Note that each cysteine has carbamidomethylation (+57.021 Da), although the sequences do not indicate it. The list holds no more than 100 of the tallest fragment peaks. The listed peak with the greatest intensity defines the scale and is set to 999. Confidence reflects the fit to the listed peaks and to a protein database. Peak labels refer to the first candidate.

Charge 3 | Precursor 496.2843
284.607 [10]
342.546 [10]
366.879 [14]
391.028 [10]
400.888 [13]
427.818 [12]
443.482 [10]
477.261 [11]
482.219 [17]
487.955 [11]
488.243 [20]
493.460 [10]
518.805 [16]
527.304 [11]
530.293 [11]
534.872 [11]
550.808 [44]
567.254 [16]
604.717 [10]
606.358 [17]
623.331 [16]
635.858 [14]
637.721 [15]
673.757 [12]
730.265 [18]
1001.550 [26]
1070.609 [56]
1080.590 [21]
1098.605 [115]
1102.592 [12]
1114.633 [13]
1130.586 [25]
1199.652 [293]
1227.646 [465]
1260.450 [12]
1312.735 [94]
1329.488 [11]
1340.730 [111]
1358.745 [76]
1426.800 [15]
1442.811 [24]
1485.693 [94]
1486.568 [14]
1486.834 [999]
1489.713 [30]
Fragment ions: -
Putative peptide: unassigned

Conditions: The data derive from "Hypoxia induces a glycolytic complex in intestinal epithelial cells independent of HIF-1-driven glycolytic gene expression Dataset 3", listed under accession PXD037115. Biological source: Homo sapiens. Protein cleavage by trypsin. Instrument for these spectra: Q Exactive. Where isotope peaks gave a fragment's charge, it was converted to its singly charged m/z.